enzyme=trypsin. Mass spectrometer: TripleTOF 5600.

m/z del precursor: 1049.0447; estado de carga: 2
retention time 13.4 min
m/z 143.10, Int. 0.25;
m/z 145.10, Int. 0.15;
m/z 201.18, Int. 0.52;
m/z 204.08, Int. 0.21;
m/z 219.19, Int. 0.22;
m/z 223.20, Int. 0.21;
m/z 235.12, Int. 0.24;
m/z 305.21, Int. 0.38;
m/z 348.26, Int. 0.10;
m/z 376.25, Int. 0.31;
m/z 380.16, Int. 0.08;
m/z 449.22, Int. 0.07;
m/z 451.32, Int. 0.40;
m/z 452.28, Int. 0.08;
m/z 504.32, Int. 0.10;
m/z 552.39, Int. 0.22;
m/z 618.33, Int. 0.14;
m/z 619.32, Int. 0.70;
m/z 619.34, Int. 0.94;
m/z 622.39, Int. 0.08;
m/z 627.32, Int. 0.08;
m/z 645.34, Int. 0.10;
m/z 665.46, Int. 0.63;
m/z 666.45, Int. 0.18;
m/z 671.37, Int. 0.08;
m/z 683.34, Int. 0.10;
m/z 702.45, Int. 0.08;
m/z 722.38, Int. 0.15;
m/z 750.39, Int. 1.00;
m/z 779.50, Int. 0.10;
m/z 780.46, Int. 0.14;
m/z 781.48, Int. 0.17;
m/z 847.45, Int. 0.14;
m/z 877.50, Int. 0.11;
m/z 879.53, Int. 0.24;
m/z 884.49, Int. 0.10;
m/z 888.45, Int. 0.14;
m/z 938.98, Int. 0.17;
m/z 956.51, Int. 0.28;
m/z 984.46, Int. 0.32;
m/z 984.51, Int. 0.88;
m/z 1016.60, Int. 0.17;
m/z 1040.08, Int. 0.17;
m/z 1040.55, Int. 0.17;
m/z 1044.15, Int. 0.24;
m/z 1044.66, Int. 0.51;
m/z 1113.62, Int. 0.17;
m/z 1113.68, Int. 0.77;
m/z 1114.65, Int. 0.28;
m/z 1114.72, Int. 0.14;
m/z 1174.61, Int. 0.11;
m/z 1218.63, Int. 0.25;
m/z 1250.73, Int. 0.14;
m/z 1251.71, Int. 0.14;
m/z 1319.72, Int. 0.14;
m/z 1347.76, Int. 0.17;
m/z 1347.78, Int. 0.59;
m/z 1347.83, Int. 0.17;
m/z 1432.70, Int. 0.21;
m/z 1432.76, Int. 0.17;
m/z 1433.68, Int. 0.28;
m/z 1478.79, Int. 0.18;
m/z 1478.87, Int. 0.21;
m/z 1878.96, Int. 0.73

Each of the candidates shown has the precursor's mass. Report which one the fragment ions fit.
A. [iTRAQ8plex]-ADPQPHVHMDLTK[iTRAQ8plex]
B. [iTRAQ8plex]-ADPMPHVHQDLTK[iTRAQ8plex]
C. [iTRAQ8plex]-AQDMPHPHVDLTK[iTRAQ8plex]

Pick C, [iTRAQ8plex]-AQDMPHPHVDLTK[iTRAQ8plex]. Compare the matched b and y ions: 4 for A, 4 for B and 13 for C.

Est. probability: 99%
Peak labels:
m/z 348.26: a1
m/z 376.25: b1
m/z 449.22: internal PHVD
m/z 451.32: y1
m/z 504.32: b2
m/z 619.34: b3
m/z 665.46: y3
m/z 683.34: internal PHPHVD
m/z 722.38: a4
m/z 750.39: b4
m/z 847.45: b5
m/z 879.53: y5
m/z 984.51: b6
m/z 1016.60: y6
m/z 1040.08: p-H2O(2+)
m/z 1040.55: p-NH3(2+)
m/z 1113.68: y7
m/z 1218.63: b8
m/z 1250.73: y8
m/z 1347.78: y9
m/z 1432.70: b10
m/z 1478.79: y10